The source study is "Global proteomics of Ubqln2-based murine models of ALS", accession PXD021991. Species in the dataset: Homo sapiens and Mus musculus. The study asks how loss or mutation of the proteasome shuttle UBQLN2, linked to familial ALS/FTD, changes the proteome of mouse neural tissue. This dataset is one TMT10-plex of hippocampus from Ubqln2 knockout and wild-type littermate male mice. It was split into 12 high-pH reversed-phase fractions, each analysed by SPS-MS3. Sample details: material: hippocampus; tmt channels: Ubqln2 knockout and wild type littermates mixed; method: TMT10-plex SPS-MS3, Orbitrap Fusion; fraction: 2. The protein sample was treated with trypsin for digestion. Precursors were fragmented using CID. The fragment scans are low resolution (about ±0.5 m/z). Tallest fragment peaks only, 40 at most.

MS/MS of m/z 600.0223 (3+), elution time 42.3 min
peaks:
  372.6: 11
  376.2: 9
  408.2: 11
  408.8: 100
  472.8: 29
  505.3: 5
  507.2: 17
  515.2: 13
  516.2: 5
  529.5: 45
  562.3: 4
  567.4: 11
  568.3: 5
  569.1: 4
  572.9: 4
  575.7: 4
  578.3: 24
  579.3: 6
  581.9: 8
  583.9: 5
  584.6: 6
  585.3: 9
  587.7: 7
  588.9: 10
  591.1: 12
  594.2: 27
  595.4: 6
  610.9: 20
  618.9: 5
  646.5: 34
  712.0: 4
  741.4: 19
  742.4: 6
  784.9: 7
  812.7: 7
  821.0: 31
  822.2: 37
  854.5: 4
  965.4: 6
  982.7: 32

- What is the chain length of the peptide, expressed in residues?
  It has 9 residues.

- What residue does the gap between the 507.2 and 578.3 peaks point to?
  The spacing of 71.1 matches alanine (A), whose residue mass is 71.0.

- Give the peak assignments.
  y1+ at 376.2; y2+ at 507.2; y3+ at 578.3; y4+ at 741.4; y5+ at 854.5; y6+ at 982.7; b3++ at 408.8; b4++ at 472.8; b5++ at 529.5; b6++ at 610.9; b7++ at 646.5; b8++ at 712.0; p-H2O+++ at 594.2; y3+ isotope at 579.3; y4+ isotope at 742.4

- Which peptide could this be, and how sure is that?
  * (+229.16)-K(+229.16)NDQIYAMK(+229.16)	confident, 99%

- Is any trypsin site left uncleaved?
  Cleavage did not occur after K1; the total is 1.

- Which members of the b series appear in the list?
  b3, b4, b5, b6, b7 and b8.

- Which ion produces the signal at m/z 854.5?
  That peak, m/z 854.5, is y5+: the last 5 residues (IYAMK), charge 1+.